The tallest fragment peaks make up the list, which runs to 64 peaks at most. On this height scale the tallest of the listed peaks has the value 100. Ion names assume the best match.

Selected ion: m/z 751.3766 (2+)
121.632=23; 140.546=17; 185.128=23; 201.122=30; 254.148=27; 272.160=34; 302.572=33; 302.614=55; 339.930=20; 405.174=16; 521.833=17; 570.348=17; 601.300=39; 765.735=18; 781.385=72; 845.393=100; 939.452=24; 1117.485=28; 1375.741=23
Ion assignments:
mz,ion
601.300,y5
845.393,y7 +PM(+15.99)
1117.485,y10 +NGT
185.128,b2 +AL
272.160,b3 +S
254.148,b3-H2O
201.122,internal LS
Sequences that fit:
* ALSLNGTPM(+15.99)PNTNR (confidence 0.90)
Error: +2.1 ppm
Backbone bonds with an ion: 5 of 13
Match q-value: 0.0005
Source protein: RRM domain-containing protein (ASPBRDRAFT_137633, A0A1L9U4K3)
Location: 124-137
Species: Aspergillus brasiliensis
Neutral mass: 1500.739 Da
Residues the ladder does not order: A1-L2, N5-T7, P8-M9, P10-R14

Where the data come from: The sample derives from Aspergillus brasiliensis CBS 101740. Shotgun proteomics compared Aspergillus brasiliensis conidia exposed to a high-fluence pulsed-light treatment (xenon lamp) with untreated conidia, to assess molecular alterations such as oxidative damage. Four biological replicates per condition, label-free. The sample: strain: CBS 101740; material: conidia; treatment: untreated control; dose: 0 J/cm2. The proteins underwent trypsin digestion. Instrument for these spectra: Q Exactive HF.